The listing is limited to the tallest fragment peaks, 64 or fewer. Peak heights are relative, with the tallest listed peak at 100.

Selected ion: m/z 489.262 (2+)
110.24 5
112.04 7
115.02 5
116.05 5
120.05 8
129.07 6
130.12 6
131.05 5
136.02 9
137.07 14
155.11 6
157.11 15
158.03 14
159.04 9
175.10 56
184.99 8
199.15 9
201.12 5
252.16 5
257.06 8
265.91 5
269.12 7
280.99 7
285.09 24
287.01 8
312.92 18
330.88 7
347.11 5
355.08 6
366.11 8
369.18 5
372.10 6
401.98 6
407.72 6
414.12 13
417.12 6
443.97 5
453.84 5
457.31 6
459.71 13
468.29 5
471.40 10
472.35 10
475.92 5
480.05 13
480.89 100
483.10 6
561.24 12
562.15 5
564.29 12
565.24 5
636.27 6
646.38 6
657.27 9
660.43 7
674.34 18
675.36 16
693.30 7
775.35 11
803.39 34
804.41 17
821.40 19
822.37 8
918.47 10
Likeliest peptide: RQEFLER (99%)
Chemical formula: C42H68N14O13
Calculated monoisotopic mass: 976.5090 Da
Share of listed intensity explained: 42%
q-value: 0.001
Peptide ends: one end was not made by the enzyme
Order not shown by the fragments: none
Fragment assignments:
175.10,y(1) +R
417.12,y(3) +LE
564.29,y(4) +F
693.30,y(5) +E
347.11,y(5)^2
821.40,y(6) +Q
285.09,b(2) +RQ
414.12,b(3) +E
561.24,b(4) +F
674.34,b(5) +L
803.39,b(6) +E
157.11,y(1)-18
657.27,b(5)-17
129.07,a(1)
257.06,a(2)
646.38,a(5)
775.35,a(6)
480.05,precursor-18^2
120.05,immonium F
562.15,b(4) M+1
565.24,y(4) M+1
822.37,y(6) M+1

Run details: The origin of the sample is Saccharomyces cerevisiae. Sample conditions: material: chromatin fraction. Protease: trypsin. Instrument = Orbitrap Fusion; fragmentation = HCD. Fragments were measured at unit resolution, so match them within 0.5 m/z.